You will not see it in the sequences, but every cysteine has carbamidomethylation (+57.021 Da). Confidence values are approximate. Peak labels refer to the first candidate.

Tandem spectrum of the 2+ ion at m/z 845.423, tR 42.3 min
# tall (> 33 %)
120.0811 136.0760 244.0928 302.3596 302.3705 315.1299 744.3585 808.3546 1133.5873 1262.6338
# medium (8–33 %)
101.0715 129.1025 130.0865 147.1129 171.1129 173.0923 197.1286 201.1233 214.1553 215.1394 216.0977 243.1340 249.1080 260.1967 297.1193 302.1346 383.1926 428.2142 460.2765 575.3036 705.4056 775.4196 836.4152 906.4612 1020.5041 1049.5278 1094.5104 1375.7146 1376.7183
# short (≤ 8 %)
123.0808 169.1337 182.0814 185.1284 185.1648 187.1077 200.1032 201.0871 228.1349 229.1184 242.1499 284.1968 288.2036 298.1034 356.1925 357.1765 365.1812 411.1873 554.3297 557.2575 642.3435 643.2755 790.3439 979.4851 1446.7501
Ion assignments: 147.11 -> y1, 260.20 -> y2, 460.28 -> y4, 575.30 -> y5, 775.42 -> y7, 906.46 -> y8, 1020.50 -> y9, 1133.59 -> y10, 1262.63 -> y11, 1375.71 -> y12, 1446.75 -> y13, 244.09 -> b2, 315.13 -> b3, 428.21 -> b4, 557.26 -> b5, 129.10 -> y1-H2O, 130.09 -> y1-NH3, 297.12 -> b3-H2O, 298.10 -> b3-NH3, 411.19 -> b4-NH3, 101.07 -> a1, 216.10 -> a2, 836.42 -> precursor-H2O++, 173.09 -> internal-EA-CO, 185.13 -> internal-AI, 201.09 -> internal-EA, 201.12 -> internal-SI, 215.14 -> internal-IE-CO, 228.13 -> internal-LN, 229.12 -> internal-ID, 243.13 -> internal-IE, 357.18 -> internal-ELN
Best candidate: QDAIELNMSIDEALK (prob. 0.99)
PTMs: none
Elemental formula: C71H120N18O27S
Calculated mass: 1688.8291 Da
Share of listed intensity explained: 48%
Bonds covered: 11 of 14
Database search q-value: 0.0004
Measured neutral mass: 1688.831 Da
Order not shown by the fragments: Q1-D2, S9-I10, E12-A13

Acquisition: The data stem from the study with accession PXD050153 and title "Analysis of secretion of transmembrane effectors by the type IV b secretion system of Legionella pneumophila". The sample derives from Legionella pneumophila. Proteolysis: trypsin. Acquisition: HCD on Q Exactive.